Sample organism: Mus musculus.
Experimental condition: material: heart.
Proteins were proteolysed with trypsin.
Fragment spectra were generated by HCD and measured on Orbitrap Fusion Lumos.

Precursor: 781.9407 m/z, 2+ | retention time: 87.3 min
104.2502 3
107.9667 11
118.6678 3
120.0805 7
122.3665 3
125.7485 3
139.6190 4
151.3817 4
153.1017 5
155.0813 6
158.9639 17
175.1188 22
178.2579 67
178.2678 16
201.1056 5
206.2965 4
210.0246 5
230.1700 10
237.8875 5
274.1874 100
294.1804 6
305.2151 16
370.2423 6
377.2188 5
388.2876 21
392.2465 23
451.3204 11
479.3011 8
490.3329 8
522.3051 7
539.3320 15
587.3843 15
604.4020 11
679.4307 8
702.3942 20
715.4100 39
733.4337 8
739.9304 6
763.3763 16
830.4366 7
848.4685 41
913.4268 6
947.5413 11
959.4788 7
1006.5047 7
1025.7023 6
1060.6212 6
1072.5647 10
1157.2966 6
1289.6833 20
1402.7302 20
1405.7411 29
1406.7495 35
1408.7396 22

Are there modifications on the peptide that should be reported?
Yes, this peptide has a TMTpro tag on the N-terminus.

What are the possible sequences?
(tmtpro)-SVIEDVINDVR [near certain]

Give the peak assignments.
175.1188 y1
274.1874 y2
305.2151 tag ion
392.2465 b1
604.4020 b3
715.4100 y6
830.4366 y7
848.4685 b5
947.5413 b6
959.4788 y8
1060.6212 b7
1072.5647 y9
1289.6833 b9

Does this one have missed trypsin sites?
Missed cleavages: none.

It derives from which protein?
Transcription initiation factor IIA subunit 1 (Gtf2a1, Q99PM3), residues 16 to 26.

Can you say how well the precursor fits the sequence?
The calculated m/z comes out at 781.9391, for an error of +2.1 ppm.

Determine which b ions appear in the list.
b1, b3, b5, b6, b7 and b9.